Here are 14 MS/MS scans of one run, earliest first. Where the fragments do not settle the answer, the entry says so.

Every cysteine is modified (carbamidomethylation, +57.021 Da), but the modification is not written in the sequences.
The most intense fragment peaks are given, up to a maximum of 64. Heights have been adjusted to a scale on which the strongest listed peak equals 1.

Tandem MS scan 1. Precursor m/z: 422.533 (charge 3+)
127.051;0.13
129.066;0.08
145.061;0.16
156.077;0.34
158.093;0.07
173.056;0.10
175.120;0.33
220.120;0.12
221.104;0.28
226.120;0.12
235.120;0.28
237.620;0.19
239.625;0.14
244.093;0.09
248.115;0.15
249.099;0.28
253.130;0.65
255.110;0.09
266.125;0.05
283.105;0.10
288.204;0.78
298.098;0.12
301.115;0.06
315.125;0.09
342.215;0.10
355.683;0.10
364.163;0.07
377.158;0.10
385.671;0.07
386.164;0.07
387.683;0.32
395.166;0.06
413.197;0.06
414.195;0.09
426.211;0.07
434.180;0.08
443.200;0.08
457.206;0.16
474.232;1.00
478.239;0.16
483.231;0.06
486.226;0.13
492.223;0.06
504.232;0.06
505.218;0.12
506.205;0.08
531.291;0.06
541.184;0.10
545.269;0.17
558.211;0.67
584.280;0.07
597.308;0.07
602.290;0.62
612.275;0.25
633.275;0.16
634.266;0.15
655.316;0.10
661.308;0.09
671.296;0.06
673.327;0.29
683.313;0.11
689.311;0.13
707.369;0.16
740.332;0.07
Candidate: QHQGAEHPQPH, confident, 99%
Explained intensity: 27% | Bond coverage: 5 of 10 | Protein: Laminin subunit alpha-5 (LAMA5, O15230)
Assigned peaks: y2 253.130 | y1 156.077 | y2-H2O 235.120 | b2-NH3 249.099 | b6-H2O 633.275 | y4 478.239 | b2-H2O 248.115 | y4++ 239.625 | b5-NH3 505.218 | b3-NH3 377.158 | b4-NH3 434.180 | b8++ 443.200 | y3-NH3 364.163 | b7-NH3++ 386.164 | b7-H2O++ 385.671 | y9-NH3++ 492.223 | b5-H2O 504.232 | int. GAEH 395.166 | b2 266.125

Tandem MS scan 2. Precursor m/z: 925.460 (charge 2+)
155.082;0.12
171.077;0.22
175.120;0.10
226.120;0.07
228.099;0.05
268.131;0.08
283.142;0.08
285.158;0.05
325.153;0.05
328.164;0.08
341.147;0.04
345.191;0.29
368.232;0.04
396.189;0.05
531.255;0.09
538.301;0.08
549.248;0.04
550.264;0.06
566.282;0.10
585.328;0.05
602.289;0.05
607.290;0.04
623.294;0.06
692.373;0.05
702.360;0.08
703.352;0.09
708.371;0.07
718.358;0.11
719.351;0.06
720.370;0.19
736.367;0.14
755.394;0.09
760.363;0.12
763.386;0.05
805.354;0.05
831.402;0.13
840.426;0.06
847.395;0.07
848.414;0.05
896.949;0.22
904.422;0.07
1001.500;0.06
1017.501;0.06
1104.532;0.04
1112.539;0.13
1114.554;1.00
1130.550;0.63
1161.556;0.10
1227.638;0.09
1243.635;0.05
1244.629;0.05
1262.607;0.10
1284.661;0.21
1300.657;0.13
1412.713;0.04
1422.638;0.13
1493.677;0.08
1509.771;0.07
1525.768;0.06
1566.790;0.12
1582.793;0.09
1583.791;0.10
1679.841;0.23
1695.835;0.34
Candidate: GP(ox)P(ox)GPQGLP(ox)GLAGTAGEP(ox)GR, unlikely, 35%; else GPP(ox)GP(ox)QGLP(ox)GLAGTAGEP(ox)GR, unlikely, 25%; else GP(ox)PGP(ox)QGLP(ox)GLAGTAGEP(ox)GR, unlikely, 10%; else something else, unlikely, 30%
Assigned peaks (first sequence): y12 1114.554 | b13-NH3 1130.550 | y3 345.191 | y18 1679.841 | y19++ 896.949 | b2 171.077 | y14 1284.661 | b8 736.367 | y9 831.402 | y8 760.363 | y17 1566.790 | int. GP 155.082 | b8-H2O 718.358 | y1 175.120 | y16++ 755.394 | y5 531.255 | y13 1227.638 | int. GPQ 283.142 | int. P(ox)GP 268.131 | y3-NH3 328.164 | y16 1509.771 | a8 708.371 | int. PQ 226.120 | y11 1001.500 | y18++ 840.426 | y6 602.289 | int. P(ox)GPQ 396.189 | b4 341.147 | y15 1412.713

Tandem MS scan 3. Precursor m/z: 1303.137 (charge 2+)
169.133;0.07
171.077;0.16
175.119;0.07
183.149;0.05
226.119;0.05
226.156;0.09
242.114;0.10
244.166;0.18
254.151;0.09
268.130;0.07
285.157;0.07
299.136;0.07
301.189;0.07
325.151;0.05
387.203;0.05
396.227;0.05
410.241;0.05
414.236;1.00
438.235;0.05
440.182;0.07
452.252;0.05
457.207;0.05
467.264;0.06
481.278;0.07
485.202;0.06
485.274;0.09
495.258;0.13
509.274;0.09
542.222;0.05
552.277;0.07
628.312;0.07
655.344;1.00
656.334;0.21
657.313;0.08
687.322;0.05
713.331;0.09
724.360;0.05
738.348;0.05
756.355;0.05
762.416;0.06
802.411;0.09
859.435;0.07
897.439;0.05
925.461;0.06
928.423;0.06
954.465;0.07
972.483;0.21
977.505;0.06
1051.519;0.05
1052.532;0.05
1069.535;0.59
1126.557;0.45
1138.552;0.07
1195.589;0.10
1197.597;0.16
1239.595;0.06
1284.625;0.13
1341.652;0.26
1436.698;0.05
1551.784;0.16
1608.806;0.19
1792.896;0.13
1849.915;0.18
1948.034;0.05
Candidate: GSDGSVGPVGP(ox)AGPIGSAGPP(ox)GFP(ox)GAP(ox)GPK, likely, 75%; else something else, unlikely, 25%
Assigned peaks: y7 655.344 | y4 414.236 | y11 1069.535 | y12 1126.557 | y15 1341.652 | y10 972.483 | y18 1608.806 | y21 1849.915 | y2 244.166 | y17 1551.784 | int. GP(ox) 171.077 | y13 1197.597 | y20 1792.896 | y14 1284.625 | int. PVGP(ox)AG 495.258 | int. GP(ox)A 242.114 | y2-H2O 226.156 | int. P(ox)AGPIG 509.274 | y8 802.411 | y5 485.274 | int. VGP 254.151 | y9 859.435 | y3 301.189 | int. GPP(ox) 268.130 | int. GP(ox)AG 299.136 | b6-H2O 485.202 | y21++ 925.461 | y4-H2O 396.227 | int. AGP 226.119 | int. PVGP(ox)A 438.235 | int. GPP(ox)G 325.151 | b9-H2O 738.348 | b7-H2O 542.222 | int. P(ox)AGPI 452.252 | b9 756.355

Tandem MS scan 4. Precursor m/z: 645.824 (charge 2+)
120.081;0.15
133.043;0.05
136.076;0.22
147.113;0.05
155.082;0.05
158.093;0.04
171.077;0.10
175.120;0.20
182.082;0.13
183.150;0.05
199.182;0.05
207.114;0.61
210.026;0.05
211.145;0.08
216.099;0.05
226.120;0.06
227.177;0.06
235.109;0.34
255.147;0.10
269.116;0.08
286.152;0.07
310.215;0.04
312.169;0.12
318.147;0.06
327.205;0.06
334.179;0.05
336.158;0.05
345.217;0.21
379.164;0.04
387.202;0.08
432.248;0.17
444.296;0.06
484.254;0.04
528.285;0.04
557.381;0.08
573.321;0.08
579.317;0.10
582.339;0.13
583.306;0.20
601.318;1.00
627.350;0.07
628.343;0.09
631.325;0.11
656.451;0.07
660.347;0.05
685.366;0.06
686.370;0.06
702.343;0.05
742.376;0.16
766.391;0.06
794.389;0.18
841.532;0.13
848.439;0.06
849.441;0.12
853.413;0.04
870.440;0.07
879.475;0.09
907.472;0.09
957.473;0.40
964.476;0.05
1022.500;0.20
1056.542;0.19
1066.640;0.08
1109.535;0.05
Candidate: SFVSQYFSPTK, confident, 99%
Explained intensity: 37% | Bond coverage: 8 of 10 | Protein: Collagen alpha-6(VI) chain (COL6A6, A6NMZ7)
Assigned peaks: a2 207.114 | y8 957.473 | b2 235.109 | imm Y 136.076 | y3 345.217 | y9 1056.542 | y4 432.248 | y6 742.376 | imm F 120.081 | y5 579.317 | y7 870.440 | y3-H2O 327.205 | b3 334.179 | y1 147.113 | y7-NH3 853.413 | int. SQY 379.164

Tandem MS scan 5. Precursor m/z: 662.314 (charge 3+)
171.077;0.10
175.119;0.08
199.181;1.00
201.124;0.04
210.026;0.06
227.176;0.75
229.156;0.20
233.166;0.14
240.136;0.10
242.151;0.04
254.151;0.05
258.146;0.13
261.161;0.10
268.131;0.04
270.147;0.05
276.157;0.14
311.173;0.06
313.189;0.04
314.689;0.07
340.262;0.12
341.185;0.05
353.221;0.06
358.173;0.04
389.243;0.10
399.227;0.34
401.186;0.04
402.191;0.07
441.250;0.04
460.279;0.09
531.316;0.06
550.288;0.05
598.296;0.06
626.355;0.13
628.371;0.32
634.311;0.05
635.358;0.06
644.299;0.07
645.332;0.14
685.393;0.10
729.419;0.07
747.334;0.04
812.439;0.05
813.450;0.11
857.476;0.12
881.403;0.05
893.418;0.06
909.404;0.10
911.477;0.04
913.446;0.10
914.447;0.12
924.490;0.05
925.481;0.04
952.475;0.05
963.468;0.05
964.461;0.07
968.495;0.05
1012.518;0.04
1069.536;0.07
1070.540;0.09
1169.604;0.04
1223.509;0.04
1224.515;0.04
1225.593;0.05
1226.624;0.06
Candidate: no reliable match

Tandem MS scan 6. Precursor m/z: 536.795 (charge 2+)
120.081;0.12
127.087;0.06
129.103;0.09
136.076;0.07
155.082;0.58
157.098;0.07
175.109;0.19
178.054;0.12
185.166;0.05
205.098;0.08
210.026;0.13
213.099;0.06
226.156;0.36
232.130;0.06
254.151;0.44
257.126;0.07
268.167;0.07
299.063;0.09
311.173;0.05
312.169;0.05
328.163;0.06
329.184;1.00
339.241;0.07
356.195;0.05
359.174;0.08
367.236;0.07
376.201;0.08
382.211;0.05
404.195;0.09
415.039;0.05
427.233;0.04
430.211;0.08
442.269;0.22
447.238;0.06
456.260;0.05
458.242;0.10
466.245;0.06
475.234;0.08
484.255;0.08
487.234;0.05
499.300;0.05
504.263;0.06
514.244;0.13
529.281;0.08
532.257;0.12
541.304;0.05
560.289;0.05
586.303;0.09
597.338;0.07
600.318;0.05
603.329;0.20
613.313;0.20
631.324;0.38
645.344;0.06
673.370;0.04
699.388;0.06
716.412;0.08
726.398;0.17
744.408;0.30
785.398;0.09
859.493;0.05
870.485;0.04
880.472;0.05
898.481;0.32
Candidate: unknown

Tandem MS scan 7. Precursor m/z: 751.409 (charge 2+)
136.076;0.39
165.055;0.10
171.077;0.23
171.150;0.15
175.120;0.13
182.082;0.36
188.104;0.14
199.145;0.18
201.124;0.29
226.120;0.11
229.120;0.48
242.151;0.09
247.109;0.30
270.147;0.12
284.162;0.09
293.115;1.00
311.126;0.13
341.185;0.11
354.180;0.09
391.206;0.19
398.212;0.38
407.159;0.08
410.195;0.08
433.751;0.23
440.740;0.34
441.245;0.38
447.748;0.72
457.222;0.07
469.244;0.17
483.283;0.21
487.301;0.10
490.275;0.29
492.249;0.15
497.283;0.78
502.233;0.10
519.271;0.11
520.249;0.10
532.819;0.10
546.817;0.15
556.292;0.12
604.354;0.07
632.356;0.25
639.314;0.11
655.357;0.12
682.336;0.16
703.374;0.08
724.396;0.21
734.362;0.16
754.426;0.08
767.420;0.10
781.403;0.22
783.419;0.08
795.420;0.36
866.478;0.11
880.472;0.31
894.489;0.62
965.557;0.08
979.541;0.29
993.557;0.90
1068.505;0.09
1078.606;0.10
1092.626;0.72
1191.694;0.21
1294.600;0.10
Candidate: IPQVGHYVVVVEY, confident, 98%
Explained intensity: 59% | Bond coverage: 7 of 12 | Protein: Laminin subunit alpha-3 (LAMA3, Q16787)
Assigned peaks: y2-H2O 293.115 | b9 993.557 | b9++ 497.283 | b8++ 447.748 | b10 1092.626 | b8 894.489 | int. VE 229.120 | imm Y 136.076 | b7++ 398.212 | y1 182.082 | b7 795.420 | int. VE-CO 201.124 | b6 632.356 | b11 1191.694 | int. VV 199.145 | int. PQVGHY 682.336 | b10++ 546.817 | int. VV-CO 171.150 | y2 311.126 | int. PQVGH 519.271 | int. PQ 226.120 | a7 767.420 | a9 965.557 | y3 410.195 | int. VGHY 457.222

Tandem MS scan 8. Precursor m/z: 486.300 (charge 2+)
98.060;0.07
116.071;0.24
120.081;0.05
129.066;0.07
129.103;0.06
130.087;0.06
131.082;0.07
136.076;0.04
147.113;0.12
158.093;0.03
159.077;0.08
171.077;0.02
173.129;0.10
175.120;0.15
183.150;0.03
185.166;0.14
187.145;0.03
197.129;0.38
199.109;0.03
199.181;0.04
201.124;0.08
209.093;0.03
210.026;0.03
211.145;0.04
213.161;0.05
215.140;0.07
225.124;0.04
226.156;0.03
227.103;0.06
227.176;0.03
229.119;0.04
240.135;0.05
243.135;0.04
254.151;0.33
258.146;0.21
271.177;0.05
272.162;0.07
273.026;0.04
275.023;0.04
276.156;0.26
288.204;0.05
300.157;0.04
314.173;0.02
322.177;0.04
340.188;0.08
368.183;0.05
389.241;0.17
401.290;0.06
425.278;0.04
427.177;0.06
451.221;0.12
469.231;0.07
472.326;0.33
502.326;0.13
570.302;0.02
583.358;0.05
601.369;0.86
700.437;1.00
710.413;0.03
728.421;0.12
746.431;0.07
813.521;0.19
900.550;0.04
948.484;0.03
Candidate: ASIVEALLR, confident, 99%
Explained intensity: 55% | Bond coverage: 8 of 8 | Protein: Mesoderm-specific transcript homolog protein (MEST, Q5EB52)
Assigned peaks: y6 700.437 | y5 601.369 | y4 472.326 | b3-H2O 254.151 | y7 813.521 | y1 175.120 | int. IV-CO 185.166 | int. SI-CO 173.129 | b2 159.077 | int. SI 201.124 | a2 131.082 | b3 272.162 | y3 401.290 | int. IV 213.161 | y2 288.204 | y5-H2O 583.358 | y2-NH3 271.177 | int. VEA 300.157 | int. LL-CO 199.181 | int. VE 229.119 | y8 900.550 | y1-NH3 158.093 | int. LL 227.176 | int. EAL 314.173

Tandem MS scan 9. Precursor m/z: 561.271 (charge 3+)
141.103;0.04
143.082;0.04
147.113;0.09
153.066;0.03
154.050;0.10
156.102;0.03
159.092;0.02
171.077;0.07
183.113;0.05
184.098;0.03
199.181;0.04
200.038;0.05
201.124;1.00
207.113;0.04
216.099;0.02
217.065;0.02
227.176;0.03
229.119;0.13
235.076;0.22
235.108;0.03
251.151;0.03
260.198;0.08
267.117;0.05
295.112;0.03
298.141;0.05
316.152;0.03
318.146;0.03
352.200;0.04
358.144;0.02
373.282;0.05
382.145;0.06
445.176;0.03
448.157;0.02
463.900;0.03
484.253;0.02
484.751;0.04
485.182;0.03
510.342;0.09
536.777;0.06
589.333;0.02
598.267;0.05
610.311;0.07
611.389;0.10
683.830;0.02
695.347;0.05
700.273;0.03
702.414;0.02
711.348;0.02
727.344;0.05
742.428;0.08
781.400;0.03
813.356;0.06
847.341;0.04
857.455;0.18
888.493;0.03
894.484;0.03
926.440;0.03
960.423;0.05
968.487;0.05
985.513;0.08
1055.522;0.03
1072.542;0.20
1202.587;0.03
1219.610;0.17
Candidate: DLSM(ox)FSQN(deam)MTHIIK, confident, 99%
Explained intensity: 78% | Bond coverage: 12 of 13 | Protein: Collagen alpha-6(VI) chain (COL6A6, A6NMZ7)
Assigned peaks: a2 201.124 | int. SM(ox) 235.076 | y9 1072.542 | y7 857.455 | y10 1219.610 | b2 229.119 | y5 611.389 | y4 510.342 | y1 147.113 | y6 742.428 | y2 260.198 | y8 985.513 | y10++ 610.311 | int. SM(ox)F 382.145 | y9++ 536.777 | y3 373.282 | y12-CH4SO++ 695.347 | y8-NH3 968.487 | y12++ 727.344 | b3-H2O 298.141 | int. M(ox)F-CO 267.117 | int. FS-CO 207.113 | y8-NH3++ 484.751 | int. THI 352.200 | int. II-CO 199.181 | b3 316.152 | int. M(ox)F 295.112 | int. HI 251.151 | int. N(deam)MTH 485.182 | y9-NH3 1055.522 | int. FS 235.108 | b4-H2O 445.176 | int. II 227.176 | y10-NH3 1202.587 | int. SM(ox)-H2O 217.065 | y8-H2O++ 484.253 | int. SQ 216.099 | y11++ 683.830

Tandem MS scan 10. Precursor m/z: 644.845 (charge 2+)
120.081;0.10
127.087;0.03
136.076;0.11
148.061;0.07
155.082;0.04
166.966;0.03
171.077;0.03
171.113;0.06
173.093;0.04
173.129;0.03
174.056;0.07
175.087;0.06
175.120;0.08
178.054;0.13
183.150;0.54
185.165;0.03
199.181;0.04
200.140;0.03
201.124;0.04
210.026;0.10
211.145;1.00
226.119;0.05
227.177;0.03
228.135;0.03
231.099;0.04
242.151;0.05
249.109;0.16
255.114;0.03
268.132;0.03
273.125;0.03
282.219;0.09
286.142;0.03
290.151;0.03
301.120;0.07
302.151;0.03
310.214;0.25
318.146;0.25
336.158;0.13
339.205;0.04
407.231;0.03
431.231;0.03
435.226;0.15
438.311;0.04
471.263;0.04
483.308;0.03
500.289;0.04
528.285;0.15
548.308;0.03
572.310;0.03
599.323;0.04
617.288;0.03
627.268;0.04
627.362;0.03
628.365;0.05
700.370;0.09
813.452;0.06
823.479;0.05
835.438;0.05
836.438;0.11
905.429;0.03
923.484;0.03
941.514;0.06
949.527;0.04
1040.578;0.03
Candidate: TPPYLQLQVTE, probable, 90%
Explained intensity: 14% | Bond coverage: 6 of 10 | Protein: Laminin subunit alpha-5 (LAMA5, O15230)
Assigned peaks: y2 249.109 | imm Y 136.076 | b6 700.370 | y1 148.061 | a2 171.113 | b8 941.514 | b7 813.452 | y2-H2O 231.099 | b5 572.310 | b9 1040.578

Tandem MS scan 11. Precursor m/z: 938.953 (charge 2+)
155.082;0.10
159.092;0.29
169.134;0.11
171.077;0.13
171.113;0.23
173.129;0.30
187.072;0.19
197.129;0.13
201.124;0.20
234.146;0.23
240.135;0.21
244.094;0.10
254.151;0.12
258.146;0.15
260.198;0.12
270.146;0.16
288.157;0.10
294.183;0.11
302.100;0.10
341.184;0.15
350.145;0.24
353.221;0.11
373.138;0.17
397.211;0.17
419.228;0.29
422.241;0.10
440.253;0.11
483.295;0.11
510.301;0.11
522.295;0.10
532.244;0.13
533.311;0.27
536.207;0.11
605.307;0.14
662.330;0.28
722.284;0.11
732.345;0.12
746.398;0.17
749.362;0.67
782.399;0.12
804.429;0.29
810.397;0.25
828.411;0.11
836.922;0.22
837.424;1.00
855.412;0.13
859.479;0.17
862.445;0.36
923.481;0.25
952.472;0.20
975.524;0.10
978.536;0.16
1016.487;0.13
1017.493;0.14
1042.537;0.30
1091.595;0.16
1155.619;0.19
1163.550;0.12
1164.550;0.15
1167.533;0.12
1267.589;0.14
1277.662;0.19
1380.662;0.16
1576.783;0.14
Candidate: ADGEYWLGLQNM(ox)HLLT, probable, 90%
Explained intensity: 17% | Bond coverage: 7 of 15 | Protein: Microfibril-associated glycoprotein 4 (MFAP4, P55083)
Assigned peaks: y9 1042.537 | imm W 159.092 | y14-H2O++ 836.922 | y10 1155.619 | b2 187.072 | b4 373.138 | y9-CH4SO 978.536 | y7-NH3 855.412 | b6 722.284 | b5 536.207 | y4 483.295 | b3 244.094

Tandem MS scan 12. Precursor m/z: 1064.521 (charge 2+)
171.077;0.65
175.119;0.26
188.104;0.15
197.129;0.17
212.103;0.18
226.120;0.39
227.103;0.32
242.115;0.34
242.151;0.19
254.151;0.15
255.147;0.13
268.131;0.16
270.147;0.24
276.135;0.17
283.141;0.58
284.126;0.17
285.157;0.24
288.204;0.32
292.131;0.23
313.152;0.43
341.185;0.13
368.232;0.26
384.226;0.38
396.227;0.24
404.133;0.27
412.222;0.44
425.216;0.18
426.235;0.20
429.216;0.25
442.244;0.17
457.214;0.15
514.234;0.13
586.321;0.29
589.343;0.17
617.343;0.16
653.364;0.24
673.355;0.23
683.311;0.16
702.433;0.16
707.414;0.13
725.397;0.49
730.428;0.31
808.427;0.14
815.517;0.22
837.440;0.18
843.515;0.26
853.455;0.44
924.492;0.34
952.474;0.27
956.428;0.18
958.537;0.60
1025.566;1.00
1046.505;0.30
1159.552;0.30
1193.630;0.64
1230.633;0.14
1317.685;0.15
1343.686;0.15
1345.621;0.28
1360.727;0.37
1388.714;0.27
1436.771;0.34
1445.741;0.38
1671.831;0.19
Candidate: RDVVFLIDGSQSAGPEFQY, confident, 99%
Explained intensity: 21% | Bond coverage: 9 of 18 | Protein: Collagen alpha-3(VI) chain (COL6A3, P12111)
Assigned peaks: b8 958.537 | b14 1445.741 | a13 1360.727 | b6 730.428 | b13 1388.714 | b7 843.515 | y2-H2O 292.131 | a7 815.517 | b16 1671.831 | a6 702.433 | y5 683.311 | b5 617.343 | b12 1317.685 | y3 457.214 | b11 1230.633

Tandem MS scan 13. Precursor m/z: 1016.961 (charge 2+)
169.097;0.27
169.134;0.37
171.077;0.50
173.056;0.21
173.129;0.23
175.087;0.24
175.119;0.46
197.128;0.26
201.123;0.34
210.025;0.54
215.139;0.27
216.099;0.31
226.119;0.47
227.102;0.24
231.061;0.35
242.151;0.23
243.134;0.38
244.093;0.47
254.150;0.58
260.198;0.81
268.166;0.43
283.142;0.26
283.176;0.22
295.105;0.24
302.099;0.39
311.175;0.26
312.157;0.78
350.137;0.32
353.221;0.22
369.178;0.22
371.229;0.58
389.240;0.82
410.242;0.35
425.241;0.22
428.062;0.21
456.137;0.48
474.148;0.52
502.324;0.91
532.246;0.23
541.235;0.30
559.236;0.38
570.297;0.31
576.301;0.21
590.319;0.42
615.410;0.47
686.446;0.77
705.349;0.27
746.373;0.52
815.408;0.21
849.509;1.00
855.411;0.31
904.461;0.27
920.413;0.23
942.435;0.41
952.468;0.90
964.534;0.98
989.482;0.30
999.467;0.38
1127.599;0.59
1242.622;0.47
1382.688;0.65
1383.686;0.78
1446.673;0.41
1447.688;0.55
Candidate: GN(deam)AN(deam)DIGM(ox)DYDYALLELK, confident, 98%
Explained intensity: 46% | Bond coverage: 13 of 17 | Protein: Serine protease 23 (PRSS23, O95084)
Assigned peaks: y7 849.509 | y8 964.534 | y4 502.324 | y3 389.240 | y2 260.198 | y12-CH4SO iso1 1383.686 | y6 686.446 | y12-CH4SO 1382.688 | y9 1127.599 | y3-H2O 371.229 | y12 iso1 1447.688 | b5 474.148 | b5-H2O 456.137 | b3 244.093 | y5 615.410 | y10 1242.622 | y12 1446.673 | int. N(deam)AN(deam) 302.099 | int. DYA 350.137 | a3 216.099 | b2 173.056

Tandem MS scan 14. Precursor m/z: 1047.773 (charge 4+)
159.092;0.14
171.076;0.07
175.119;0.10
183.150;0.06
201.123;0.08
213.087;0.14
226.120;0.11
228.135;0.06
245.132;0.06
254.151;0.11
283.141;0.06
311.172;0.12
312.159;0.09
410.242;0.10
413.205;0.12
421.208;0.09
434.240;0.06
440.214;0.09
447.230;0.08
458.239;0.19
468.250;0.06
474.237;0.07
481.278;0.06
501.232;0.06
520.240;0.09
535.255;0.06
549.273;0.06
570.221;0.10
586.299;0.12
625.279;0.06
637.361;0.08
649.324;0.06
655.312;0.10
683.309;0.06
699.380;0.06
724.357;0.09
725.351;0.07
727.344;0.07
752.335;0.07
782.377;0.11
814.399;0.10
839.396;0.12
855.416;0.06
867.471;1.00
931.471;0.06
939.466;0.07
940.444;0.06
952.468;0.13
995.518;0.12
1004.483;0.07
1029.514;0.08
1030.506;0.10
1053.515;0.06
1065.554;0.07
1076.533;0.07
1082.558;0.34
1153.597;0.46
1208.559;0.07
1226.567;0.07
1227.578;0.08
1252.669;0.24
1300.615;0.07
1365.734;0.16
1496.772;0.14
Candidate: YTLSYTAGPQGSPLSDPDVQITGN(deam)NIMLVASQPALQGPER isolated at M+1, likely, 65%; else YTLSYTAGPQGSPLSDPDVQ(deam)ITGNNIMLVASQPALQGPER isolated at M+1, unlikely, 15%; else something else, unlikely, 20%
Assigned peaks (first sequence): y8 867.471 | y11 1153.597 | y10 1082.558 | y12 1252.669 | y4 458.239 | y13 1365.734 | int. DP 213.087 | y14 1496.772 | int. PLSD 413.205 | y5 586.299 | y9 995.518 | b8-H2O 839.396 | int. PQ 226.120 | b7-H2O 782.377 | y1 175.119 | int. QPAL 410.242 | int. PDVQ 440.214 | b4-H2O 447.230 | int. LS 201.123 | b12 iso1 1227.578 | b12-H2O 1208.559 | y18-H2O++ 939.466 | b12 1226.567 | int. IM 245.132 | y6 699.380 | y8++ 434.240 | int. GPQ 283.141 | int. PLSDPD 625.279 | int. VQ 228.135

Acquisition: Sample from Homo sapiens. Conditions of this sample: material: decellularized lung tissue. Cleavage enzyme: trypsin. Recorded with HCD fragmentation (instrument: Orbitrap Fusion Lumos).